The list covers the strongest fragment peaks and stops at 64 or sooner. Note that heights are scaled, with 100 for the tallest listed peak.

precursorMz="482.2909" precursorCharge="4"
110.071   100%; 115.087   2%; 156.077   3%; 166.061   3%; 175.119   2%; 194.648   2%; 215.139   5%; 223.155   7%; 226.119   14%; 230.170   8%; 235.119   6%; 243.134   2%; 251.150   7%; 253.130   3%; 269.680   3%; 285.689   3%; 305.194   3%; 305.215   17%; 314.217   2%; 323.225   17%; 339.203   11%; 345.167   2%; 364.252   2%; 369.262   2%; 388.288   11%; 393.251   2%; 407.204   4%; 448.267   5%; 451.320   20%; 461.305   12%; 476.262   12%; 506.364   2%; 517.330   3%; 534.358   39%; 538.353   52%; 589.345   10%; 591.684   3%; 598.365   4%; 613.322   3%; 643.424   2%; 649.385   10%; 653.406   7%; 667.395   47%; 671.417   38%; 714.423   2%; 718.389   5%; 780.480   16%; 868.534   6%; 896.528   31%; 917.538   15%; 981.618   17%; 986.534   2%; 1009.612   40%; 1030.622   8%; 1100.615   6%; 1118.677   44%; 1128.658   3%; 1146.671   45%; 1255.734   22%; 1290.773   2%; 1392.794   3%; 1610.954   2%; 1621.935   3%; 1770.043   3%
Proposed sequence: TK[TMTpro]HPQLHIESK[TMTpro]
P(correct): 0.99
Elemental formula: C74[13C]14H146N20[15N]4O23
Theoretical neutral mass: 1925.1344 Da
Mass error: +0.1 ppm
Intensity explained: 85%
Neutral mass: 1925.134 Da
Peak annotations: 451.320 y(1), 538.353 y(2), 269.680 y(2)++, 667.395 y(3), 780.480 y(4), 917.538 y(5), 1030.622 y(6), 1255.734 y(8), 1392.794 y(9), 534.358 b(2), 671.417 b(3), 896.528 b(5), 1009.612 b(6), 1146.671 b(7), 649.385 y(3)-H2O, 517.330 b(2)-NH3, 653.406 b(3)-H2O, 1128.658 b(7)-H2O, 506.364 a(2), 643.424 a(3), 868.534 a(5), 981.618 a(6), 1118.677 a(7), 215.139 int. IE-CO, 223.155 int. LH-CO, 226.119 int. PQ, 235.119 int. HP, 243.134 int. IE, 251.150 int. LH, 339.203 int. PQL, 476.262 int. HPQL, 589.345 int. PQLHI, 718.389 int. PQLHIE, 110.071 immonium H, 305.215 cleaved tag

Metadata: The material is from Rattus norvegicus. The sample: material: hippocampus; time: young adult (8 weeks old at start); tmt mix: ethanol gavage and water gavage rats; fraction: 3. Proteins were cut into peptides with trypsin. Instrument of acquisition: Q Exactive HF.